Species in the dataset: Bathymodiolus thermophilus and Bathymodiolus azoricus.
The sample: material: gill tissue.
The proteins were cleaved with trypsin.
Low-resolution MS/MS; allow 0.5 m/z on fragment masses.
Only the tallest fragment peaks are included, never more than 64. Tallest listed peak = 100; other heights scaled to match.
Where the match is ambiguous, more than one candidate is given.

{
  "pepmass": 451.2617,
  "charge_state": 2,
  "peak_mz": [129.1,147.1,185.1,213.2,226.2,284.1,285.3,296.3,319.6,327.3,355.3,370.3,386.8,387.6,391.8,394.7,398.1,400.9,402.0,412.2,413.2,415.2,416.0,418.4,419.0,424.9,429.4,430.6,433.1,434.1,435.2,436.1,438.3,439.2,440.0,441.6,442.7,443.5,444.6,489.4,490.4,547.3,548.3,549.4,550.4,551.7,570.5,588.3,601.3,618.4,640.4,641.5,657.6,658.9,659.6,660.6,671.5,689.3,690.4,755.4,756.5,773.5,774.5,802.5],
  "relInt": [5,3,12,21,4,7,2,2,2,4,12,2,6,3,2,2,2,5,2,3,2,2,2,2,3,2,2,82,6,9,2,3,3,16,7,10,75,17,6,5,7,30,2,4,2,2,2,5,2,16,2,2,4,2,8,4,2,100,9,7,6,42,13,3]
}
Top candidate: VLAAGGTANK
Confidence: 90%
Molecular formula: C38H68N12O13 | Precursor error: +6.6 ppm | Bond coverage: 7 of 9 | Stretches of unproven order: T7-N9
Peak assignments:
- y1, 147.1
- y4, 433.1
- y6, 547.3
- y7, 618.4
- y8, 689.3
- y9, 802.5
- b2, 213.2
- b3, 284.1
- b4, 355.3
- b5, 412.2
- b9, 755.4
- y1-H2O, 129.1
- y4-H2O, 415.2
- a2, 185.1
- a4, 327.3
- precursor-H2O++, 442.7
- y6 isotope, 548.3
- y8 isotope, 690.4